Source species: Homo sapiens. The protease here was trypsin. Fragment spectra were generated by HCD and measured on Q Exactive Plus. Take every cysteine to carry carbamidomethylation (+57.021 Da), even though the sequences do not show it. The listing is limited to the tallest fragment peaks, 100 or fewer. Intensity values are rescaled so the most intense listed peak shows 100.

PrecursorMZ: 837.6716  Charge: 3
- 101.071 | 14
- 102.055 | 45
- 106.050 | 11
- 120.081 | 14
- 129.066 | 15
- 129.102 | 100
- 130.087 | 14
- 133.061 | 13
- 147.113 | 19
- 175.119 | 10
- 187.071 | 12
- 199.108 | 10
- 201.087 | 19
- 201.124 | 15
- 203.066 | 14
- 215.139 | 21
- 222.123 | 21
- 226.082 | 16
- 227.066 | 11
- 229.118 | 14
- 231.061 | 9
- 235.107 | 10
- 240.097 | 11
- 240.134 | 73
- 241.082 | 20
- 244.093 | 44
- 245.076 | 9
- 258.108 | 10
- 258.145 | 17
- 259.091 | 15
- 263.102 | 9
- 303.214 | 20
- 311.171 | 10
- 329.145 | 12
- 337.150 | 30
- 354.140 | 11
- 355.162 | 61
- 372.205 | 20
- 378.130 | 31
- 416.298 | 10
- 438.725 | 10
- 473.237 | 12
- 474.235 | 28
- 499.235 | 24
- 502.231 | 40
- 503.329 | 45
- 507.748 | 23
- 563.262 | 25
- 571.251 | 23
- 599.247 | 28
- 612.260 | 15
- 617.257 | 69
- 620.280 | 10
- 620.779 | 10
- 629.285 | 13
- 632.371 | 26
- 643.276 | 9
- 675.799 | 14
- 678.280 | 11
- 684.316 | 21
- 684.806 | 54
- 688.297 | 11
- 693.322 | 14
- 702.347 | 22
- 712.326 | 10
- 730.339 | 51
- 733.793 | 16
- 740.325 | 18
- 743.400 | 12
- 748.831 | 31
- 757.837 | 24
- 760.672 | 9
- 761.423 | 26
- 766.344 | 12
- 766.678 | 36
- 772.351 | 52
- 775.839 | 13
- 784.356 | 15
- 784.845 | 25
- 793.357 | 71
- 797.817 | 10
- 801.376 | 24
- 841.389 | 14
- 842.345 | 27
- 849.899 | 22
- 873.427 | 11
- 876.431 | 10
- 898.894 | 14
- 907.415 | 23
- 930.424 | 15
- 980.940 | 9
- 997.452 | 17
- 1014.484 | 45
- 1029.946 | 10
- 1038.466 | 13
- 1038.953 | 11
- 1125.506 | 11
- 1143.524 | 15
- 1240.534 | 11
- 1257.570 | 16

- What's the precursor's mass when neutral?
  Multiplying (m/z − 1.00728) by 3 gives a neutral mass of 2509.993 Da.

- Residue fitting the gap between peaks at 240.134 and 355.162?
  Delta = 115.028; match: aspartate (D) (residue mass 115.027).

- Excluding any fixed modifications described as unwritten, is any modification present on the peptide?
  Yes. Present: cyclisation to pyroglutamate on the N-terminus, phosphorylation on S12 and phosphorylation on S13.

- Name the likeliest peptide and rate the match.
  [Gln->pyro-Glu]-QKDFDIAEQNES[Phospho]S[Phospho]DEESLRK
Confidence in the match: 0.99

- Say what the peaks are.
  101.071: Imm-Q, 102.055: Imm-E, 120.081: Imm-F, 129.102: y1-H2O, 130.087: y1-NH3, 147.113: y1, 222.123: b2-H2O, 240.134: b2, 303.214: y2, 329.145: int. AEQ, 337.150: b3-H2O, 355.162: b3, 372.205: y6-H2O 2+, 378.130: int. DFD, 416.298: y3, 438.725: y7 2+, 473.237: y8-H3PO4 2+, 474.235: a4, 502.231: b4, 503.329: y4, 599.247: b5-H2O, 617.257: b5, 632.371: y5, 678.280: y11-H3PO4 2+, 702.347: a6, 712.326: b6-H2O, 730.339: b6, 743.400: y6-H2O, 761.423: y6, 784.356: b7-NH3, 801.376: b7, 842.345: y14-H3PO4 2+, 898.894: y15-H3PO4 2+, 930.424: b8, 1029.946: y17-H3PO4 2+

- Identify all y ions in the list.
  y1, y2, y3, y4, y5, y6 and y7.